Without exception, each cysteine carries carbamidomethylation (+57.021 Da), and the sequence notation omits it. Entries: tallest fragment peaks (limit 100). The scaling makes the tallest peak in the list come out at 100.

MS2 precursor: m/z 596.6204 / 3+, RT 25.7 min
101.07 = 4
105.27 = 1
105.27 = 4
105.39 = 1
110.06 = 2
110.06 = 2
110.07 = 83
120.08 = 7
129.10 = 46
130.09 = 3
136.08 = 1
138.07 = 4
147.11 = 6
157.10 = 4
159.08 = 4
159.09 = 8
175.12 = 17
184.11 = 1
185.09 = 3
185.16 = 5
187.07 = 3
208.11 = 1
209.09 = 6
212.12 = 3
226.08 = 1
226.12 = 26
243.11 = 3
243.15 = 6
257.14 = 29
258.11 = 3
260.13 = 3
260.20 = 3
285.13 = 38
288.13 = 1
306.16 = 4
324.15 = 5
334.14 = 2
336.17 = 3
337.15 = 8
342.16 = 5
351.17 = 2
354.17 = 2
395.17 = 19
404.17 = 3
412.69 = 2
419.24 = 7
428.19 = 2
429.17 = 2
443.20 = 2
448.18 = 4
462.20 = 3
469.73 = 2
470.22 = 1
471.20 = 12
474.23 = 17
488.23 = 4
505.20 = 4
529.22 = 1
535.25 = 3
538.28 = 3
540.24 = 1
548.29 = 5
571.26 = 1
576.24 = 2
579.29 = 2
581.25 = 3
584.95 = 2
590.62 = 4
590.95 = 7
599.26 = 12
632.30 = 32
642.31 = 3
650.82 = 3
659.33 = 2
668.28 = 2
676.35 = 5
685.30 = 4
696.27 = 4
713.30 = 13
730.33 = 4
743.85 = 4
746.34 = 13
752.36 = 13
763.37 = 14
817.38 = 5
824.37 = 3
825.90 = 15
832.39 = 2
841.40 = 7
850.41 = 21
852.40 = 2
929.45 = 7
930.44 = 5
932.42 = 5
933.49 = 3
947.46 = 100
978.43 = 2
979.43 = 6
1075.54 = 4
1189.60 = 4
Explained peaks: 175.12 is y1; 306.16 is y2; 419.24 is y3; 548.29 is y4; 676.35 is y5; 763.37 is y6; 850.41 is y7; 947.46 is y8; 474.23 is y8^2+; 1075.54 is y9; 538.28 is y9^2+; 1189.60 is y10; 659.33 is y11^2+; 752.36 is y13^2+; 825.90 is y14^2+; 285.13 is b2; 342.16 is b3; 471.20 is b4; 599.26 is b5; 713.30 is b6; 841.40 is b7; 469.73 is b8^2+; 685.30 is b12^2+; 746.34 is y6-17; 832.39 is y7-18; 929.45 is y8-18; 930.44 is y8-17; 650.82 is y11-17^2+; 743.85 is y13-17^2+; 817.38 is y14-17^2+; 324.15 is b3-18; 581.25 is b5-18; 696.27 is b6-17; 824.37 is b7-17; 412.69 is b7-17^2+; 257.14 is a2; 443.20 is a4; 571.26 is a5; 590.62 is prec-18^3+; 590.95 is prec-17^3+; 157.10 is internal PS-28; 159.08 is internal GE-28; 185.09 is internal PS; 187.07 is internal GE; 243.11 is internal QN; 243.15 is internal NK; 258.11 is internal EQ; 334.14 is internal FGE; 429.17 is internal GEQN; 462.20 is internal FGEQ; 529.22 is internal PSSQE; 642.31 is internal PSSQEI; 101.07 is Imm-Q; 110.07 is Imm-H; 120.08 is Imm-F
Match: HFGEQNKPSSQEIMR [confident]
Bond coverage: 14 of 14
Protein's organism: Homo sapiens
Residues the ladder does not order: none

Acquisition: The sample was taken from Homo sapiens. Recorded for this sample: material: tumor tissue; clinical group: adamantinomatous craniopharyngioma. The proteins had been digested by trypsin. Fragment spectra were generated by HCD and measured on Q Exactive Plus.